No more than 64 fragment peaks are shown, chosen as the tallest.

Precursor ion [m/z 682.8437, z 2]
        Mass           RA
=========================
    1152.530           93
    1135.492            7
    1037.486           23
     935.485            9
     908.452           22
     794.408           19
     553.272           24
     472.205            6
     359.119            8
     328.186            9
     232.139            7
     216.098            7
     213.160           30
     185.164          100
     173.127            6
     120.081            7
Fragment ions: a2 185.164 | y10 1152.530 | b2 213.160 | y5 553.272 | y9 1037.486 | y8 908.452 | y7 794.408 | b3 328.186 | DEN internal 359.119 | QS internal 216.098 | y10-NH3 1135.492 | immonium F 120.081 | y2 232.139 | IDEN internal 472.205
ID: VIDENIQSSFGR (99%)
Mods: none
Formula: C58H93N17O21
Monoisotopic mass: 1363.6732 Da
Mass error: -0.3 ppm
Bonds covered: 6 of 11
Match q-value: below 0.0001
Species: Nezara viridula
Order taken from the database: V1-I2, I6-Q7, S8-F10, G11-R12

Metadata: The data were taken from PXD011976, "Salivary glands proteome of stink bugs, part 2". Sample from Nezara viridula. Conditions of this sample: material: salivary glands; sex and stage: mature female; extract: soluble protein extract, trypsin digest. Enzymatic digestion was performed using trypsin. MS used: Q Exactive Plus.